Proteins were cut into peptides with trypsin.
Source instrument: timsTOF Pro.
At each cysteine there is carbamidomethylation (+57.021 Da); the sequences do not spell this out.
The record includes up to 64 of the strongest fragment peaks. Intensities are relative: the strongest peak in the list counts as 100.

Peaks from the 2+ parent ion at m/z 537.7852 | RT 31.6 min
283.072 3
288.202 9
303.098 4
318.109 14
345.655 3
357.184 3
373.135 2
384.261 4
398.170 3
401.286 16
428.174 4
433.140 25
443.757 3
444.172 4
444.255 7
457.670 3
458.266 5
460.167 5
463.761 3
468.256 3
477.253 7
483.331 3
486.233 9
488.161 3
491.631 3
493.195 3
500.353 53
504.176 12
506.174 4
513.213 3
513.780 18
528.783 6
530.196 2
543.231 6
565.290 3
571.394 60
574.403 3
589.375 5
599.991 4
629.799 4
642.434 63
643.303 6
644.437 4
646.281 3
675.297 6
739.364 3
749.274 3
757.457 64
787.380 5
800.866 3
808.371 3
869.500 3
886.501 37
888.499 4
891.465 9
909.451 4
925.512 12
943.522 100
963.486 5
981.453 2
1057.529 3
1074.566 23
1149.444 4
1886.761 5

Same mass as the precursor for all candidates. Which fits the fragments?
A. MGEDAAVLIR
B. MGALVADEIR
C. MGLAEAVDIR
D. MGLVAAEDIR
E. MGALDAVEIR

MGEDAAVLIR, listed as A. Number of matched b and y ions: 13 for A, 5 for B, 5 for C, 5 for D and 5 for E.

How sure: 0.99
Explained peaks: y2 = 288.202 | y3 = 401.286 | y4 = 500.353 | y5 = 571.394 | y6 = 642.434 | y7 = 757.457 | y8 = 886.501 | y8^2 = 443.757 | y9 = 943.522 | b3 = 318.109 | b4 = 433.140 | b5 = 504.176 | b8 = 787.380 | y3-NH3 = 384.261 | y4-NH3 = 483.331 | y9-H2O = 925.512 | prec-H2O^2 = 528.783 | prec = 1074.566 | internal GEDA = 373.135